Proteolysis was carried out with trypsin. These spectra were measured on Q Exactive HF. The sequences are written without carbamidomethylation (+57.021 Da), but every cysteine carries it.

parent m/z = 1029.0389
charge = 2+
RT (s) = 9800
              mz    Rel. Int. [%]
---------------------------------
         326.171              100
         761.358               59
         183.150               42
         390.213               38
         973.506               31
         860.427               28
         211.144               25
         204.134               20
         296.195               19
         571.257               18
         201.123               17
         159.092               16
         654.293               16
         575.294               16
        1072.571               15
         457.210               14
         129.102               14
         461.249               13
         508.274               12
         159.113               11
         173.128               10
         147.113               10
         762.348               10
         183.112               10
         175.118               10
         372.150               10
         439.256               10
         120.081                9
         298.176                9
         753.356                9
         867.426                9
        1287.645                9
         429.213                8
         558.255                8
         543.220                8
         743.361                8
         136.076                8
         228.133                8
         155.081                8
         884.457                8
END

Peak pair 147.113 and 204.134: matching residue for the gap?
That is a gap of 57.021, so it matches glycine (G) (residue mass 57.021).

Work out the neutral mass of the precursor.
(m/z − 1.00728) × 2 = 2056.063 Da.

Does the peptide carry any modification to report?
No, none to report.

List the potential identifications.
LSLPLDMNTVLVGENAWGK
Est. probability: 0.99

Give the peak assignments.
326.171 -> int. PLD; 761.358 -> y7+; 183.150 -> int. LP-CO; 390.213 -> y3+; 973.506 -> y9+; 860.427 -> y8+; 211.144 -> int. LP; 204.134 -> y2+; 296.195 -> b3-H2O+; 571.257 -> int. PLDMN; 201.123 -> b2+; 159.092 -> imm W; 575.294 -> y5+; 1072.571 -> y10+; 457.210 -> int. PLDM; 129.102 -> y1-H2O+; 461.249 -> y4+; 173.128 -> a2+; 147.113 -> y1+; 183.112 -> b2-H2O+; 372.150 -> int. GENA; 439.256 -> int. LPLD; 298.176 -> int. SLP; 867.426 -> b8-NH3+; 884.457 -> b8+

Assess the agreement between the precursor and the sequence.
Referenced to the computed m/z of 1029.0404, the error is -1.5 ppm.